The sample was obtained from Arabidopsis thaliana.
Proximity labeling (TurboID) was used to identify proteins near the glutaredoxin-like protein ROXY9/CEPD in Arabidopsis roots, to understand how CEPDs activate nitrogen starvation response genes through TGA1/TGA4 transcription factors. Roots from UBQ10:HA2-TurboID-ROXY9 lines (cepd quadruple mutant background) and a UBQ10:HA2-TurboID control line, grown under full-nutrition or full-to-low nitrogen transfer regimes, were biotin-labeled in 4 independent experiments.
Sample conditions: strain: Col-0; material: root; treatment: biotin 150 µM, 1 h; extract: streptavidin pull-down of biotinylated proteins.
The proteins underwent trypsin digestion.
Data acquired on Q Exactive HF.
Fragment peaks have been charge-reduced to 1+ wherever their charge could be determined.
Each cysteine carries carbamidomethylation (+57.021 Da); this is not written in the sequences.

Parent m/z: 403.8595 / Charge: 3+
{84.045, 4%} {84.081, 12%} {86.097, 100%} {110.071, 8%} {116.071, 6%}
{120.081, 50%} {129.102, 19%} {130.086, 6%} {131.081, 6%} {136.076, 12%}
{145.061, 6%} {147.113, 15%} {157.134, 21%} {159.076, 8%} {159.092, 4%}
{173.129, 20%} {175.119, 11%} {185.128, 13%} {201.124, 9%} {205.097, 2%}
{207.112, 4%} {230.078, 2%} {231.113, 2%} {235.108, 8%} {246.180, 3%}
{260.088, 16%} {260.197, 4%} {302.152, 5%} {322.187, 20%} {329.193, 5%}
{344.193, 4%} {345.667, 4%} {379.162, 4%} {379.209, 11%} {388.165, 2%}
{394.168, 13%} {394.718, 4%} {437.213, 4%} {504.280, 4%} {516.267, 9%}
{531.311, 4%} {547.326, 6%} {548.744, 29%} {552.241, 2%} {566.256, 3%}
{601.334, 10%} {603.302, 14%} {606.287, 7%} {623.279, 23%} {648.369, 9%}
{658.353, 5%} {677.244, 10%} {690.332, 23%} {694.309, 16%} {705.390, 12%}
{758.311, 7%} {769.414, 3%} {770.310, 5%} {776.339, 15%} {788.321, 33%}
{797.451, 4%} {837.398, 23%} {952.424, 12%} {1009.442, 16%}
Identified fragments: 175.119 [y1 +R] | 322.187 [y2 +F] | 379.209 [y3 +G] | 516.267 [y4 +H] | 603.302 [y5 +S] | 302.152 [y5++] | 690.332 [y6 +S] | 345.667 [y6++] | 837.398 [y7 +F] | 952.424 [y8 +D] | 1009.442 [y9 +G] | 548.744 [y10++ +S] | 201.124 [b2 +IS] | 694.309 [b7] | 173.129 [a2] | 145.061 [SG internal] | 205.097 [GF internal] | 207.112 [FS-CO internal] | 235.108 [FS internal] | 260.088 [SGD internal] | 86.097 [imm. L/I] | 110.071 [imm. H] | 120.081 [imm. F]
Best hit: ISGDFSSHGFR (prob. 99%)
Modified residues: none
Theoretical neutral mass: 1208.5574 Da
Error: -0.6 ppm
Bond coverage: 10 of 10
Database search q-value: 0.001
Neutral mass: 1208.557 Da
Order taken from the database: none